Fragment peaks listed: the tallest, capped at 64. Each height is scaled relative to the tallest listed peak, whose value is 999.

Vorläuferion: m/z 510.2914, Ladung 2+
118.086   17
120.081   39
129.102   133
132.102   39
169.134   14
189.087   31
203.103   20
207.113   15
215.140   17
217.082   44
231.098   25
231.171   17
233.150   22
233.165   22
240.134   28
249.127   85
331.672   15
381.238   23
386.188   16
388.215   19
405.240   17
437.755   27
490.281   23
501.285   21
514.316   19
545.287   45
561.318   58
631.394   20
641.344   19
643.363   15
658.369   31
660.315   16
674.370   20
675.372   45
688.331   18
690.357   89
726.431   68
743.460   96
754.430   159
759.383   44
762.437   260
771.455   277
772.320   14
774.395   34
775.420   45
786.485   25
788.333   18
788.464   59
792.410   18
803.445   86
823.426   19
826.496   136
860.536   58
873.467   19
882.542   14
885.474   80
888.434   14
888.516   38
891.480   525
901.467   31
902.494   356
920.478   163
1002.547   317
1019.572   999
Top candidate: KEMRILMV
Confidence in the match: 99%
Other possibilities: -
Elemental formula: C44H82N12O11S2
Cleavages seen: 7 of 7
Precursor neutral mass: 1018.568 Da
Order not shown by the fragments: none
Assignments:
y1 118.09
b2-H2O 240.13
y2 249.13
parent-H2O(2+) 501.29
int MRIL 514.32
b4 545.29
y5 631.39
b5-NH3 641.34
b5 658.37
a6 743.46
b6-NH3 754.43
y6 762.44
b6 771.46
y7-H2O 873.47
b7-NH3 885.47
y7 891.48
b7 902.49
parent 1019.57

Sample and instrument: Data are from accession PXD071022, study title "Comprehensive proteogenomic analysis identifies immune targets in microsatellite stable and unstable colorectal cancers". Sample organism: Homo sapiens. Experimental condition: material: primary tumor tissue (large intestine); clinical group: colorectal adenocarcinoma; extract: HLA class I peptides (W6/32 immunoprecipitation). No protease was used to prepare these peptides. MS instrument: Orbitrap Ascend.